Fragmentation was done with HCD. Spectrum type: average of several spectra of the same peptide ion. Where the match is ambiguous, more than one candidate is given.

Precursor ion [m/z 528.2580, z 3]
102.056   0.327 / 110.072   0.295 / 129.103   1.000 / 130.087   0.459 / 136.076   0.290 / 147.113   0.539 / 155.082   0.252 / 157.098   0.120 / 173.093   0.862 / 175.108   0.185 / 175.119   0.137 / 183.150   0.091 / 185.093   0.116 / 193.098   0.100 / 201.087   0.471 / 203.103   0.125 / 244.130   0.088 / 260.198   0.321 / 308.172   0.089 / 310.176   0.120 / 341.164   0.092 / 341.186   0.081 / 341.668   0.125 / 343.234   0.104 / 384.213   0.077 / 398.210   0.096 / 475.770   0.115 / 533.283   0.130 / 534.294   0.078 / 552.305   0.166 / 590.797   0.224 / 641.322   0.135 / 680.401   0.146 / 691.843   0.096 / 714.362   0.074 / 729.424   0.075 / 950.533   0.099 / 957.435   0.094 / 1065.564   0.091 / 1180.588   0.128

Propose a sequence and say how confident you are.
1. AETTDDGNVKYEIK: 99%

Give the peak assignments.
- y1, 147.113
- y2, 260.198
- y4, 552.305
- y5, 680.401
- y8, 950.533
- y8++, 475.770
- y9, 1065.564
- y9++, 533.283
- y10, 1180.588
- y10++, 590.797
- y11++, 641.322
- y12++, 691.843
- b2, 201.087
- y1-H2O, 129.103
- y1-NH3, 130.087
- y4-H2O, 534.294
- a2, 173.093
- internal TT-CO, 175.108
- internal TT-H2O, 185.093
- internal TT, 203.103
- imm. E, 102.056
- imm. Y, 136.076